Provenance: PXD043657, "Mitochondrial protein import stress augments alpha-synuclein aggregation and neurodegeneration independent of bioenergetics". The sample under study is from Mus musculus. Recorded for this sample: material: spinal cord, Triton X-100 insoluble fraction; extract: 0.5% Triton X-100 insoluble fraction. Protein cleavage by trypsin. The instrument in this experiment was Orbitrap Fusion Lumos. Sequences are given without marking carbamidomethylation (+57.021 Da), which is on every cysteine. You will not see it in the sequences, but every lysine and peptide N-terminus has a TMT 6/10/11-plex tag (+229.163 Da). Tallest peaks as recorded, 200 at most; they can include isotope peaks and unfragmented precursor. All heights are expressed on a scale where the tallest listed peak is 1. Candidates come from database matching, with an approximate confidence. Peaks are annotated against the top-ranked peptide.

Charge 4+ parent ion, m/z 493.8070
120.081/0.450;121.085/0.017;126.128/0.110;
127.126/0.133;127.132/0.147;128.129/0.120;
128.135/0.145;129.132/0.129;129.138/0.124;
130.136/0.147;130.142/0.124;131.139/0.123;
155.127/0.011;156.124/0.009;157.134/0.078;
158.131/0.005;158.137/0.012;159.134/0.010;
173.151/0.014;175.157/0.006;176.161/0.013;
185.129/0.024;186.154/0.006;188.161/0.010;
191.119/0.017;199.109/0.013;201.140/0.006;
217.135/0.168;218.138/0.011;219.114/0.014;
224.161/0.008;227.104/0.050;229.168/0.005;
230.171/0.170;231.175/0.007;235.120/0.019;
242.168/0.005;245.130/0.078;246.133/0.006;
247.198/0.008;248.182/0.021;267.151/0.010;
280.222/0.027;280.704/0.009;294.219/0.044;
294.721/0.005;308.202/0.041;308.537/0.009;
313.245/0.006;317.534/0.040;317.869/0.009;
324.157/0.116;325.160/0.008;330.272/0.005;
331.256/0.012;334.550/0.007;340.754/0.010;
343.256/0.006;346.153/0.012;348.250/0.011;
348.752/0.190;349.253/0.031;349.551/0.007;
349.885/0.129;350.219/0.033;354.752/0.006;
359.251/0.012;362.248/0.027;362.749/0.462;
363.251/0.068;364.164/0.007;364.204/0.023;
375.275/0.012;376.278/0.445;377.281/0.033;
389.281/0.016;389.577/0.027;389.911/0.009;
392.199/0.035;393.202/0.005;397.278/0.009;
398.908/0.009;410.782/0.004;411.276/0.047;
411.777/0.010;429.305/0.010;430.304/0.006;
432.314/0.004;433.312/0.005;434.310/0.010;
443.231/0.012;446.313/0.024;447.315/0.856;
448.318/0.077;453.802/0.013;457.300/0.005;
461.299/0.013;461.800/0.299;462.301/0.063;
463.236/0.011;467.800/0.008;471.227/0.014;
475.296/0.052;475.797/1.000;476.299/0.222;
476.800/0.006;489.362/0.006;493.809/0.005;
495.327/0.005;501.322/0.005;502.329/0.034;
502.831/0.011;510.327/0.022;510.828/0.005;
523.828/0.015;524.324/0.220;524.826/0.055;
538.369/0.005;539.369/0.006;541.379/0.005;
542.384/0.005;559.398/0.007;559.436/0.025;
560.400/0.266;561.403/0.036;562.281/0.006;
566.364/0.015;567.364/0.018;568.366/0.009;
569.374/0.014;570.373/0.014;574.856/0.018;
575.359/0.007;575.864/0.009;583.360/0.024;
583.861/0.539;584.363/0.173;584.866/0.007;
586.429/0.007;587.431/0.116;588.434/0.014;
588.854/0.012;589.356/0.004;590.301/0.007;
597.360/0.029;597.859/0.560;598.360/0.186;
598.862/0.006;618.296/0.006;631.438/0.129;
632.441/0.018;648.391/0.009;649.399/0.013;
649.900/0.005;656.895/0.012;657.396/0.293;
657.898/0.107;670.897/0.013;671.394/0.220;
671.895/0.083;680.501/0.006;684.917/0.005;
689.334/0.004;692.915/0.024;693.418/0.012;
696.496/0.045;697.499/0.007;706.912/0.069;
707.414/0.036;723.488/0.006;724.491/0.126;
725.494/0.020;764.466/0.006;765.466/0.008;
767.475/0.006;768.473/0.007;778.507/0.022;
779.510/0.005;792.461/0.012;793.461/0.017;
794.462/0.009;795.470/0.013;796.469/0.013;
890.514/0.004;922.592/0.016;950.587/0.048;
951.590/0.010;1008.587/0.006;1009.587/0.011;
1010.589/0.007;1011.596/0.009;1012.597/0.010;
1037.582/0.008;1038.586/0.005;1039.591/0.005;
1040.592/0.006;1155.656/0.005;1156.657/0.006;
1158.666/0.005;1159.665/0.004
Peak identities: 120.08 immonium F, 121.09 immonium F iso1, 126.13 reporter, 127.13 reporter, 127.13 reporter, 128.13 reporter, 128.14 reporter, 129.13 reporter, 129.14 reporter, 130.14 reporter, 130.14 reporter, 131.14 reporter, 157.13 int. AL-CO, 158.14 int. AL-CO iso1, 185.13 int. AL, 191.12 int. FA-CO, 199.11 int. PE-CO, 217.14 int. PF-CO, 218.14 int. PF-CO iso1, 219.11 int. FA, 224.16 y(2)++, 227.10 int. PE, 230.17 intact tag, 231.18 intact tag iso1, 235.12 int. HP, 242.17 b(2)+++, 245.13 int. PF, 246.13 int. PF iso1, 280.70 y(3)++, 294.22 b(1)++, 294.72 b(1)++ iso1, 317.53 b(4)+++, 317.87 b(4)+++ iso1, 324.16 int. PEP, 325.16 int. PEP iso1, 346.15 int. HPE-H2O, 349.89 b(5)+++, 350.22 b(5)+++ iso1, 359.25 y(1)-NH3+, 362.75 b(2)++, 363.25 b(2)++ iso1, 364.16 int. HPE, 376.28 y(1)+, 377.28 y(1)+ iso1, 392.20 int. PFF, 393.20 int. PFF iso1, 398.91 b(6)+++, 411.28 b(3)++, 411.78 b(3)++ iso1, 429.31 y(2)-H2O+, 430.30 y(2)-H2O+ iso1, 447.32 y(2)+, 448.32 y(2)+ iso1, 463.24 int. PFFA, 471.23 int. PEPF, 475.80 b(4)++, 476.30 b(4)++ iso1, 476.80 b(4)++ iso2, 493.81 parent++++, 524.32 b(5)++, 524.83 b(5)++ iso1, 559.44 a(1)+, 560.40 y(3)+, 561.40 y(3)+ iso1, 587.43 b(1)+, 588.43 b(1)+ iso1, 588.85 b(6)-H2O++, 589.36 b(6)-H2O++ iso1, 597.86 b(6)++, 598.36 b(6)++ iso1, 598.86 b(6)++ iso2, 618.30 int. PEPFF, 631.44 y(4)+, 632.44 y(4)+ iso1, 671.39 b(7)++, 671.90 b(7)++ iso1, 689.33 int. PEPFFA, 696.50 a(2)+, 697.50 a(2)+ iso1, 706.91 b(8)++, 707.41 b(8)++ iso1, 724.49 b(2)+, 725.49 b(2)+ iso1, 778.51 y(5)+, 779.51 y(5)+ iso1, 922.59 a(4)+, 950.59 b(4)+, 951.59 b(4)+ iso1
First choice: KHPEPFFALAK (prob. 99%)
Modified residues: only the fixed ones
Theoretical neutral mass: 1971.1914 Da
Bonds covered: 10 of 10
From protein: NAD-dependent protein deacetylase sirtuin-2 (Sirt2, Q8VDQ8)
Protein positions: 126-136
Precursor neutral mass: 1971.199 Da